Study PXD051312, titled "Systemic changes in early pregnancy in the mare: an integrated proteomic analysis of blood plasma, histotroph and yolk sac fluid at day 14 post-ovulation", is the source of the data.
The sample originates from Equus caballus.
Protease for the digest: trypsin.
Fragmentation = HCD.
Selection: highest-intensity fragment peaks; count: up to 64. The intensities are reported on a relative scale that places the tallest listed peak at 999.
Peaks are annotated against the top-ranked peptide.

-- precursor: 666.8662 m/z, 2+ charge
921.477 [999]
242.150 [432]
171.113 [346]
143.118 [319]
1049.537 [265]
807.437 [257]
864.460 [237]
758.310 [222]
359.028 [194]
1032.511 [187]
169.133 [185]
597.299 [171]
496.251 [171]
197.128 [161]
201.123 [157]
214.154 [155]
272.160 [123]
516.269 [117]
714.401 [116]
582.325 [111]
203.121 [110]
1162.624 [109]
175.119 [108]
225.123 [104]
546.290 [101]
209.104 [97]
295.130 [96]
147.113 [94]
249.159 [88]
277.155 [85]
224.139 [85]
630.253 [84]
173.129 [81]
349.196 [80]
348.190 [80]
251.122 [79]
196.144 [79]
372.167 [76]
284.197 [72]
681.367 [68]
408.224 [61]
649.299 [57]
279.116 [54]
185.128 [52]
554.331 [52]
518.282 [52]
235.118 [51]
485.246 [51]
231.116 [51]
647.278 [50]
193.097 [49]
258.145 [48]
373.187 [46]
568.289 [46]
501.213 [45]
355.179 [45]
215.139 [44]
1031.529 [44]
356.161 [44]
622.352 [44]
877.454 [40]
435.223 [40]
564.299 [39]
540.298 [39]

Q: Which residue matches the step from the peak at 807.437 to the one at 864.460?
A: Subtraction gives 57.023, which matches the residue mass of glycine (G) (57.021).

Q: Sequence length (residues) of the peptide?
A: The peptide has 13 residues.

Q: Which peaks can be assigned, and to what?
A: 175.119 = y(1) | 496.251 = y(4) | 597.299 = y(5) | 807.437 = y(7) | 864.460 = y(8) | 921.477 = y(9) | 1049.537 = y(10) | 1162.624 = y(11) | 171.113 = b(2) | 284.197 = b(3) | 1031.529 = y(10)-H2O | 1032.511 = y(10)-NH3 | 516.269 = y(10)-H2O²⁺ | 143.118 = a(2) | 197.128 = int(LT-H2O) | 214.154 = int(LQ-CO) | 215.139 = int(LT) | 242.150 = int(LQ) | 272.160 = int(LTG)

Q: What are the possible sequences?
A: AVLQGGPLTGTYR 0.99